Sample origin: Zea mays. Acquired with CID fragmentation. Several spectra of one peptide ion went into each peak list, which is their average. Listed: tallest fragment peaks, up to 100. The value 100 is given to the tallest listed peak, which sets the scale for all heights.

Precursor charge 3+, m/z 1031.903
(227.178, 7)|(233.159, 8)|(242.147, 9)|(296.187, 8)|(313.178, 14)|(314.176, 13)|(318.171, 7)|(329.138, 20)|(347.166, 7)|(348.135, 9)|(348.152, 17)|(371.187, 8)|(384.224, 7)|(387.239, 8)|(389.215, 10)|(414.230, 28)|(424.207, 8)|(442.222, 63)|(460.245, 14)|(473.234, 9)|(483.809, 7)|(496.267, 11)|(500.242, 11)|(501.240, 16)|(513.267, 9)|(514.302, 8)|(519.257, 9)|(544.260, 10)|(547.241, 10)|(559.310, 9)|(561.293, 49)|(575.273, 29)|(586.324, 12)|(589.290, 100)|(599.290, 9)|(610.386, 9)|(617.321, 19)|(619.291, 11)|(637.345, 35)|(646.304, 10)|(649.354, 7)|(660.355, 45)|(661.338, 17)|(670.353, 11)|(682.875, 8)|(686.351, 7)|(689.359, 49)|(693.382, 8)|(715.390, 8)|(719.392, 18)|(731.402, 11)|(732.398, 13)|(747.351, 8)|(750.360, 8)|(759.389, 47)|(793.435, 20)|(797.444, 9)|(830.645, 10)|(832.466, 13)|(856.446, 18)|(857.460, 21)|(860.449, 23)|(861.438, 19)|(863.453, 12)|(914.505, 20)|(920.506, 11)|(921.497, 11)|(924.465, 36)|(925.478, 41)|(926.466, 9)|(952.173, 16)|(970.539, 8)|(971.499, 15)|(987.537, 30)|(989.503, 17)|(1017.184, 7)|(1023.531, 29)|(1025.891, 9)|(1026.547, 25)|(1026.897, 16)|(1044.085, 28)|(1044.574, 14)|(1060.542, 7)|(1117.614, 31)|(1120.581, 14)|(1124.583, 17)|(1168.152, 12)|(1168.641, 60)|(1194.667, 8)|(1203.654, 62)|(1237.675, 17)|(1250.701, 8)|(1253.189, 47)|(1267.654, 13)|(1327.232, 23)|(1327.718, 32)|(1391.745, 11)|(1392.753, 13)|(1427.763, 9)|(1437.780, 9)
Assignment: AGIAEFVATFLFLYITVLTVMGVSKSTSK
Confidence: 60%
Competing matches: AGIAEFVATFLFLYISILTVMGVSKSTSK (confidence 30%)
Assigned peaks for the leading candidate: 242.147 [b3], 313.178 [b4], 348.152 [internal AEF], 371.187 [internal GIAE], 414.230 [a5], 424.207 [b5-H2O], 442.222 [b5], 561.293 [a6], 589.290 [b6], 637.345 [y6], 660.355 [y13-NH3++], 670.353 [b7-H2O], 719.392 [y14++], 731.402 [a8], 759.389 [b8], 793.435 [y8], 857.460 [y16++], 860.449 [b9], 924.465 [y9], 925.478 [y9 isotope], 926.466 [y9 2nd isotope], 987.537 [y18++], 989.503 [b10-H2O], 1023.531 [y10], 1025.891 [p-H2O+++], 1044.085 [y19++], 1044.574 [y19++ isotope], 1117.614 [y20++], 1120.581 [b11], 1124.583 [y11], 1168.152 [y21++], 1194.667 [y22-H2O++], 1203.654 [y22++], 1237.675 [y12], 1253.189 [y23++], 1267.654 [b12], 1327.718 [b25-H2O++], 1437.780 [y14]